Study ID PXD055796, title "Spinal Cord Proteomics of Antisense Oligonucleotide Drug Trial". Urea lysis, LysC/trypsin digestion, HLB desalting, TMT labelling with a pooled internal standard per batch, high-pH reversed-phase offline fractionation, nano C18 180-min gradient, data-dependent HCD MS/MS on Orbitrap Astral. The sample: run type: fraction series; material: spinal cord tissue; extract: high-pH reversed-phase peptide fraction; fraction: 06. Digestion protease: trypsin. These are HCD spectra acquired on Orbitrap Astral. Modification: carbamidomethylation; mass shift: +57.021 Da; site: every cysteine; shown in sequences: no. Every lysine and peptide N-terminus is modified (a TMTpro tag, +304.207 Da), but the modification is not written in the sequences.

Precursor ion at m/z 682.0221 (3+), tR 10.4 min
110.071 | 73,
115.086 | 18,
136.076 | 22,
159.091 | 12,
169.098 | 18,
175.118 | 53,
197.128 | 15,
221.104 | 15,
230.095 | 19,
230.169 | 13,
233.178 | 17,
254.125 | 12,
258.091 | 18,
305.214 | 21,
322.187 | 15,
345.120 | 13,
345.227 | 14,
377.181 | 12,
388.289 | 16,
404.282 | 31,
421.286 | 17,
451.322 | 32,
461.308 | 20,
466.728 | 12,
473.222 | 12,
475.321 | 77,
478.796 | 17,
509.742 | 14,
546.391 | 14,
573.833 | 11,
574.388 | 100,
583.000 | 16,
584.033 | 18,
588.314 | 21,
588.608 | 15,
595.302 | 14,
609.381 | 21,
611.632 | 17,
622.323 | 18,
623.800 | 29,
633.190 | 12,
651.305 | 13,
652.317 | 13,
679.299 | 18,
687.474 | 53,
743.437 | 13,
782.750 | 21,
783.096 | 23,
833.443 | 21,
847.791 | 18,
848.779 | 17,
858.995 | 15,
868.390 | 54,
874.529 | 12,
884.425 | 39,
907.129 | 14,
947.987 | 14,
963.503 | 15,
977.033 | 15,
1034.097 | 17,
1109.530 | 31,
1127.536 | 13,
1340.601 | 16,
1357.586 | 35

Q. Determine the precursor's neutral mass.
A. 2043.044 Da, obtained as 3 × (m/z − 1.00728).

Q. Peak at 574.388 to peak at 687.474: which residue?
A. Here the gap is 113.086, a match for leucine or isoleucine (L/I) with its residue mass of 113.084.

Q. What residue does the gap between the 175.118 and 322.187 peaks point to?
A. Subtraction gives 147.069, which matches the residue mass of phenylalanine (F) (147.068).

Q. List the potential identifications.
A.
- VAVLPCSESTTCLFR 99%

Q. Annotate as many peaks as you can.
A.
ion	m/z
y1	175.12
whole tag	305.21
y2	322.19
int PCS	345.12
b1	404.28
b2	475.32
a3	546.39
b3	574.39
y4	595.30
y11^2+	679.30
b4	687.47
y7	884.43
y11	1357.59

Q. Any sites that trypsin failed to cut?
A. No missed sites.